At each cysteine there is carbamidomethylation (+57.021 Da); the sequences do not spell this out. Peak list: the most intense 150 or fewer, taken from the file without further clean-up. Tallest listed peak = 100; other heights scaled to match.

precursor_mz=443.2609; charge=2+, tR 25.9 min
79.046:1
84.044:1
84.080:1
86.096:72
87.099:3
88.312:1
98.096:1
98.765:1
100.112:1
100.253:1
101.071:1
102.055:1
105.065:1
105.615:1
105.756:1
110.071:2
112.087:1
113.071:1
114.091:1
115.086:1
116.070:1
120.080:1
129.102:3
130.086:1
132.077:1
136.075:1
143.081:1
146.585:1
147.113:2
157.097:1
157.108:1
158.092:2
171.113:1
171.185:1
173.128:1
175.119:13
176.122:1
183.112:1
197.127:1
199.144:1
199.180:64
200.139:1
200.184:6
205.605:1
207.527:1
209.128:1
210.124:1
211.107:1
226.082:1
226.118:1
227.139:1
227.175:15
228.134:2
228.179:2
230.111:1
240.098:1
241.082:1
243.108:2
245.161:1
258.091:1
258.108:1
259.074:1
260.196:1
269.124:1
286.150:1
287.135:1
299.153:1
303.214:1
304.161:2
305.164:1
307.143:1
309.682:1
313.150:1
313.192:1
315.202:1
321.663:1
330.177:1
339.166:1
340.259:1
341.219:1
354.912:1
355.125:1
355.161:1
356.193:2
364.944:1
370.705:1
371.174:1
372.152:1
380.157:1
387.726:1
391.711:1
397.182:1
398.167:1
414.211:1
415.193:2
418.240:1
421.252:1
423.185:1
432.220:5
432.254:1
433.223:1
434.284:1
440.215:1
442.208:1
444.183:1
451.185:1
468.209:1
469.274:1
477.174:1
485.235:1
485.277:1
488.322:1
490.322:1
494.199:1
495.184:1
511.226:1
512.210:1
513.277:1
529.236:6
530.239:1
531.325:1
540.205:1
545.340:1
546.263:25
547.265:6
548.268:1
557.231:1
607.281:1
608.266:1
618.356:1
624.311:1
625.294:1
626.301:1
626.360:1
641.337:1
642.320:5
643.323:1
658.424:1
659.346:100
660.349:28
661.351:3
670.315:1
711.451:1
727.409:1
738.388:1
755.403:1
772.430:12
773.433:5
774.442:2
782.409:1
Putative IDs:
1. LILNQER (high)
Modified residues: none | Chemical formula: C38H68N12O12 | Calculated monoisotopic mass: 884.5080 Da | Mass error: -0.8 ppm | Explained intensity: 88% | Backbone bonds with an ion: 6 of 6 | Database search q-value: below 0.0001 | Measured neutral mass: 884.507 Da
Peak annotations: 659.346 = y5+; 86.096 = immonium L/I; 199.180 = a2+; 660.349 = y5+ 13C; 546.263 = y4+; 227.175 = b2+; 175.119 = y1+; 772.430 = y6+; 200.184 = a2+ 13C; 547.265 = y4+ 13C; 529.236 = y4-NH3+; 432.220 = y3+; 642.320 = y5-NH3+; 773.433 = y6+ 13C; 661.351 = y5+ 13C2; 87.099 = immonium L/I 13C; 415.193 = y3-NH3+; 356.193 = LNQ internal; 228.134 = LN internal; 304.161 = y2+; 158.092 = y1-NH3+; 243.108 = NQ internal; 774.442 = y6+ 13C2; 228.179 = b2+ 13C; 643.323 = y5-NH3+ 13C; 101.071 = immonium Q; 287.135 = y2-NH3+; 530.239 = y4-NH3+ 13C; 755.403 = y6-NH3+; 433.223 = y3+ 13C; 641.337 = y5-H2O+; 330.177 = y5++; 112.087 = immonium R-NH3; 372.152 = NQE internal; 485.235 = LNQE internal; 258.108 = QE internal; 176.122 = y1+ 13C; 321.663 = y5-NH3++; 200.139 = LN-CO internal; 548.268 = y4+ 13C2; 102.055 = immonium E; 340.259 = b3+; 414.211 = y3-H2O+; 157.108 = y1-H2O+; 84.044 = immonium E-H2O; 341.219 = ILN internal; 469.274 = ILNQ internal; 230.111 = QE-CO internal; 240.098 = QE-H2O internal; 286.150 = y2-H2O+; 305.164 = y2+ 13C

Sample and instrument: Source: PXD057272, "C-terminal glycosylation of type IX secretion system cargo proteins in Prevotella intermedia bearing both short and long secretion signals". The sample is from Prevotella intermedia ATCC 25611 = DSM 20706. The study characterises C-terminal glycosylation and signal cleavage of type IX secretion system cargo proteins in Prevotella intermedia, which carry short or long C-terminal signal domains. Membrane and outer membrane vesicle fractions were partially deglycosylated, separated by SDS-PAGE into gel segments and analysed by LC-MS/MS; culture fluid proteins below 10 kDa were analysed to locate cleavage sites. Sample conditions: strain: ATCC 25611; medium: brain-heart infusion and tryptic soy broth with hemin, vitamin K and cysteine; time: 24 h growth. The protein sample was treated with trypsin for digestion. The instrument was Orbitrap Fusion Lumos.